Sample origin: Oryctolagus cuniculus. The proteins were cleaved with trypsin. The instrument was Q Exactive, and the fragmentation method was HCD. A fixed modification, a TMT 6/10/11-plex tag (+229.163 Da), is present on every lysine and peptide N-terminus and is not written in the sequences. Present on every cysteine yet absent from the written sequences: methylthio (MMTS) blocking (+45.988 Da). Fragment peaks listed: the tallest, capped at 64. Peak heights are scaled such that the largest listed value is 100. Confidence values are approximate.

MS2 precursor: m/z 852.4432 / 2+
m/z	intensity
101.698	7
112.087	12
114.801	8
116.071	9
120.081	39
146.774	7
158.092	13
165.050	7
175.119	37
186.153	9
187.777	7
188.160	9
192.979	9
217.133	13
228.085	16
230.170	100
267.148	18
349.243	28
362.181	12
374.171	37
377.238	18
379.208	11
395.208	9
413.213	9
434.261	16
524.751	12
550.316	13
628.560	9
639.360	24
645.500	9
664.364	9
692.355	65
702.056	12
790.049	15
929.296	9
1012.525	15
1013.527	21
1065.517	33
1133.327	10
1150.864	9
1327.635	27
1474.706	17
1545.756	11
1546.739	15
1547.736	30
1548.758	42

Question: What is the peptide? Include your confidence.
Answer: FGGSNPFEIFFGR
How sure: 0.99

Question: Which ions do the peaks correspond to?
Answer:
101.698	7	?
112.087	12	imm R-17
114.801	8	?
116.071	9	?
120.081	39	imm F
146.774	7	?
158.092	13	y1-17
165.050	7	?
175.119	37	y1
186.153	9	?
187.777	7	?
188.160	9	?
192.979	9	?
217.133	13	?
228.085	16	?
230.170	100	intact tag
267.148	18	?
349.243	28	a1
362.181	12	y3-17
374.171	37	internal PFE
377.238	18	b1
379.208	11	y3
395.208	9	?
413.213	9	?
434.261	16	b2
524.751	12	?
550.316	13	?
628.560	9	?
639.360	24	y5
645.500	9	?
664.364	9	a5
692.355	65	b5
702.056	12	?
790.049	15	?
929.296	9	?
1012.525	15	y8
1013.527	21	?
1065.517	33	b8
1133.327	10	?
1150.864	9	?
1327.635	27	y12
1474.706	17	?
1545.756	11	?
1546.739	15	?
1547.736	30	?
1548.758	42	?

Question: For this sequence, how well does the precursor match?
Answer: The calculated m/z comes out at 852.4408, for an error of +2.8 ppm.

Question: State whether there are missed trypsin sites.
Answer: No site was missed.